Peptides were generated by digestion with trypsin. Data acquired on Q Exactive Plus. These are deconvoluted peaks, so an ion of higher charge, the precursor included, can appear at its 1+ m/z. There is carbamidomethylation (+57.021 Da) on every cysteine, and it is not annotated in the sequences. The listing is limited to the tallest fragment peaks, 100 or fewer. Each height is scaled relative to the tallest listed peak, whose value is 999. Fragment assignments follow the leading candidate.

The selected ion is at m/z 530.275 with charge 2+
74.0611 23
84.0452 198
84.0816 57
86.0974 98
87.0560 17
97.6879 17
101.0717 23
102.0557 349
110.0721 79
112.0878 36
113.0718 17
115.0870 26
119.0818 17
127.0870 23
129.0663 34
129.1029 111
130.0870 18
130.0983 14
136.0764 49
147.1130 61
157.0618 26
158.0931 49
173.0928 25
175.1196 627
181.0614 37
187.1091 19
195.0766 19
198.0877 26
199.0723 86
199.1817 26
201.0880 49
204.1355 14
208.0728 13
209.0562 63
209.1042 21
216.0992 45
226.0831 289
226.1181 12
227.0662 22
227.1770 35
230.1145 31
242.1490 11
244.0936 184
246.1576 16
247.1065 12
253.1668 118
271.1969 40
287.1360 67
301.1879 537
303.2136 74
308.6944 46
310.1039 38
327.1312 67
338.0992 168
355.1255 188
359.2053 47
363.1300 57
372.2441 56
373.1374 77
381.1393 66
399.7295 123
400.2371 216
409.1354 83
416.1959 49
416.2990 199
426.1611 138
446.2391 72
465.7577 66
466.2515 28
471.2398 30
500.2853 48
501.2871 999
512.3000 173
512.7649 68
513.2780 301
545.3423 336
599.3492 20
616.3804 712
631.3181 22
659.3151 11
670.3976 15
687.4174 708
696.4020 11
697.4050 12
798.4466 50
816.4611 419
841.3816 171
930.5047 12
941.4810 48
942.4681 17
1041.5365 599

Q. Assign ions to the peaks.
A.
* 175.1196 = y1 +R
* 303.2136 = y2 +K
* 416.2990 = y3 +L
* 545.3423 = y4 +E
* 616.3804 = y5 +A
* 308.6944 = y5++
* 687.4174 = y6 +A
* 816.4611 = y7 +E
* 930.5047 = y8 +N
* 465.7577 = y8++
* 244.0936 = b2 +EN
* 373.1374 = b3 +E
* 158.0931 = y1-NH3
* 599.3492 = y5-NH3
* 670.3976 = y6-NH3
* 798.4466 = y7-H2O
* 399.7295 = y7-H2O++
* 226.0831 = b2-H2O
* 227.0662 = b2-NH3
* 355.1255 = b3-H2O
* 426.1611 = b4-H2O
* 102.0557 = a1
* 216.0992 = a2
* 173.0928 = internal EA-CO
* 201.0880 = internal EA
* 84.0452 = imm(E-H2O)
* 84.0816 = imm(K-NH3)
* 86.0974 = imm(L/I)
* 87.0560 = imm(N)
* 112.0878 = imm(R-NH3)

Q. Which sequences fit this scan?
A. ENEAAELKR (very high)

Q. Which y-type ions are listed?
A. y1, y2, y3, y4, y5, y6, y7 and y8.

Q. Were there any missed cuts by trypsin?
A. 1 missed, following K8.

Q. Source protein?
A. Translation initiation factor IF-2 (infB, Q9ZF25), residues 179 to 187.

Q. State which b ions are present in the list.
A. b2 and b3.